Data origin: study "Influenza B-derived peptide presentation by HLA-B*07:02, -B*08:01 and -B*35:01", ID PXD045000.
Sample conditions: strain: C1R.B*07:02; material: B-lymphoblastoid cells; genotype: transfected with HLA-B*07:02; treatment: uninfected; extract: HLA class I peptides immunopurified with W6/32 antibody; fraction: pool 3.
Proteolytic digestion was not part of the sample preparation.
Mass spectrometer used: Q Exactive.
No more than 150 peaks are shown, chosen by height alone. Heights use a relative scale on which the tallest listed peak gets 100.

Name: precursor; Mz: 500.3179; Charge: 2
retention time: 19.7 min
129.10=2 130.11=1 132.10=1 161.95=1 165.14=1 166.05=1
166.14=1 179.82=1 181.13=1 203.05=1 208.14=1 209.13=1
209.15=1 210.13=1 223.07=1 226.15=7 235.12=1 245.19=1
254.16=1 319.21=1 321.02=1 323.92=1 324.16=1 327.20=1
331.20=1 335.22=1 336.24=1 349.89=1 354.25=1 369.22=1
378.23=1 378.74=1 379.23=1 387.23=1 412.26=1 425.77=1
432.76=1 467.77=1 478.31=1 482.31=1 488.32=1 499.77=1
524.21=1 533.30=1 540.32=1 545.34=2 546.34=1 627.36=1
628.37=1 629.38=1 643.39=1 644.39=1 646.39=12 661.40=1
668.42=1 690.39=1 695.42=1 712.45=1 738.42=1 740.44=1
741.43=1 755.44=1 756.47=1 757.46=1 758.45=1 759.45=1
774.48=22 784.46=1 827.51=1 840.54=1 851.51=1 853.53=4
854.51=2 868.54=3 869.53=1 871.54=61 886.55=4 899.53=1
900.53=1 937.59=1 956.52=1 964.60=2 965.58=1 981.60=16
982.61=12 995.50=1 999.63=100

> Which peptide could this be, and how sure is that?
KPKTGRSLL [99%]

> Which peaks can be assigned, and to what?
132.10 → y1
245.19 → y2
488.32 → y4
545.34 → y5
646.39 → y6
774.48 → y7
871.54 → y8
226.15 → b2
354.25 → b3
668.42 → b6
378.23 → b7(2+)
868.54 → b8
628.37 → y6-H2O
756.47 → y7-H2O
757.46 → y7-NH3
378.74 → y7-H2O(2+)
379.23 → y7-NH3(2+)
853.53 → y8-H2O
854.51 → y8-NH3
208.14 → b2-H2O
209.13 → b2-NH3
336.24 → b3-H2O
738.42 → b7-NH3
369.22 → b7-H2O(2+)
851.51 → b8-NH3
425.77 → b8-H2O(2+)
840.54 → a8
999.63 → prec
327.20 → PKT internal
540.32 → PKTGR internal
627.36 → PKTGRS internal
209.15 → b2-H2O isotope
210.13 → b2-NH3 isotope
546.34 → y5 isotope
629.38 → y6-H2O isotope

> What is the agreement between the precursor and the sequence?
Referenced to the computed m/z of 500.3191, the error is -2.4 ppm.

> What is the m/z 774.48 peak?
Ion: y7. m/z: 774.48. Corresponds to the last 7 residues (KTGRSLL), charge 1+.

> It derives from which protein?
Cell division cycle protein 27 homolog (CDC27, P30260), residues 261 to 269.

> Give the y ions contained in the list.
y1, y2, y4, y5, y6, y7 and y8.